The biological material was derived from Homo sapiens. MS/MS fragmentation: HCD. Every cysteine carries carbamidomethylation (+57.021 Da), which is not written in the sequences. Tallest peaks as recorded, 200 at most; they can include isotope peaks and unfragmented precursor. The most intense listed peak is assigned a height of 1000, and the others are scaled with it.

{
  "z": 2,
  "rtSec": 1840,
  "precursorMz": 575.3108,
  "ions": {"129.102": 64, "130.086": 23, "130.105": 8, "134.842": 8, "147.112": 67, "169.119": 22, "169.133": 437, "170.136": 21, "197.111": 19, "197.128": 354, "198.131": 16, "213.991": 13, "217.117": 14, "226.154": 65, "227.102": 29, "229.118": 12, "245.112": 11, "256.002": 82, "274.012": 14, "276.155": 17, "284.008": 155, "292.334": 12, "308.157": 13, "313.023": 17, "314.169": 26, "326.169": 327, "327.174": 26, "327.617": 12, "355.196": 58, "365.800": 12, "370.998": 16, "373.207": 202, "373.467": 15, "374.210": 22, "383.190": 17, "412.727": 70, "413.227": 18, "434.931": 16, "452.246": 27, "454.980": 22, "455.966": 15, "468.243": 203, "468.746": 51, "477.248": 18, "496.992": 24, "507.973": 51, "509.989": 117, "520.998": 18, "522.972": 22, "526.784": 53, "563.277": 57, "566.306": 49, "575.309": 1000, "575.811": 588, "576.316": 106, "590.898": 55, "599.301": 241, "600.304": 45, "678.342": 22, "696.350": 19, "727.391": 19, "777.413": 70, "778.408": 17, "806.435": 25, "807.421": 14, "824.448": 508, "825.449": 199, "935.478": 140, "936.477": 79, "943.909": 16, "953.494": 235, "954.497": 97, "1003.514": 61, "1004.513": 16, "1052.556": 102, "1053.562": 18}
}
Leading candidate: PVEPKPEPEK
Match probability: 0.99
Competing matches: none
Modifications: none
Intensity explained: 86%
Cleavages seen: 8 of 9
Taxon: Homo sapiens
Measured neutral mass: 1148.607 Da
Order not fixed by the main ion series: P6-E7
Assigned peaks: 129.102 y1-18, 130.086 y1-17, 130.105 y1-18 isotope, 147.112 y1, 169.133 a2, 170.136 a2 isotope, 197.128 b2, 198.131 b2 isotope, 226.154 internal PK, 227.102 internal EP, 229.118 internal VE, 276.155 y2, 308.157 b3-18, 326.169 b3, 327.174 b3 isotope, 355.196 y3-18, 373.207 y3, 374.210 y3 isotope, 412.727 y7(2+), 413.227 y7(2+) isotope, 452.246 internal EPKP, 468.243 y8-18(2+), 468.746 y8-18(2+) isotope, 477.248 y8(2+), 526.784 y9(2+), 566.306 precursor-18(2+), 575.309 precursor(2+), 575.811 precursor(2+) isotope, 576.316 precursor(2+) 2nd isotope, 599.301 y5, 600.304 y5 isotope, 678.342 internal PKPEPE, 727.391 y6, 777.413 b7, 806.435 y7-18, 807.421 y7-17, 824.448 y7, 825.449 y7 isotope, 935.478 y8-18, 936.477 y8-18 isotope, 953.494 y8, 954.497 y8 isotope, 1003.514 b9, 1004.513 b9 isotope, 1052.556 y9, 1053.562 y9 isotope